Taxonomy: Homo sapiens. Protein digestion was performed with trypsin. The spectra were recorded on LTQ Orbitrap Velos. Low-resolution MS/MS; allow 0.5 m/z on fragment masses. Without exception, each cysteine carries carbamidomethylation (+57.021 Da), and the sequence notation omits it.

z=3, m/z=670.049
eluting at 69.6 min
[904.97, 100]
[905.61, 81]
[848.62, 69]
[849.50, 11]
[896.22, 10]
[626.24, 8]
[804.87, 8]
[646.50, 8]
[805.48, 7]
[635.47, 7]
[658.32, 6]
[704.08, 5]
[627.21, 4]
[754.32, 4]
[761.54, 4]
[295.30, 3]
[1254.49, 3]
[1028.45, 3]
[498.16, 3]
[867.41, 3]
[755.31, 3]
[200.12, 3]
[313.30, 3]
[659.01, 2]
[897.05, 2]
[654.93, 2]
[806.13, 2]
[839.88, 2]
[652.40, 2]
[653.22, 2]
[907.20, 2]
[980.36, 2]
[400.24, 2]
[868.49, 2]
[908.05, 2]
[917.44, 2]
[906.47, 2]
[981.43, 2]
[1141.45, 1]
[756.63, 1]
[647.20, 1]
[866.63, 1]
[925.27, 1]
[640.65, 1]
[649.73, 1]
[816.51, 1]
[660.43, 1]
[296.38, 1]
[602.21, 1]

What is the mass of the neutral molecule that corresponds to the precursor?
Computed: 2007.125 Da. Method: (m/z − 1.00728) × 3.

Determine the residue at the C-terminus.
It is arginine (R).

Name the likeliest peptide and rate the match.
AKLSSDVLTLLIKQYCR, 99%

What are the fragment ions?
| m/z | ion |
|---|---|
| 200.12 | b2 |
| 295.30 | b3-18 |
| 313.30 | b3 |
| 400.24 | b4 |
| 498.16 | y3 |
| 626.24 | y4 |
| 627.21 | y4+i |
| 704.08 | y11(2+) |
| 754.32 | y5 |
| 761.54 | y12(2+) |
| 804.87 | y13(2+) |
| 848.62 | y14(2+) |
| 867.41 | y6 |
| 868.49 | y6+i |
| 896.22 | y15-18(2+) |
| 904.97 | y15(2+) |
| 1028.45 | b10 |

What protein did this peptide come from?
Lon protease homolog, mitochondrial (LONP1, P36776), residues 689 to 705.

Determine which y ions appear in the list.
y3, y4, y5, y6, y11, y12, y13, y14 and y15.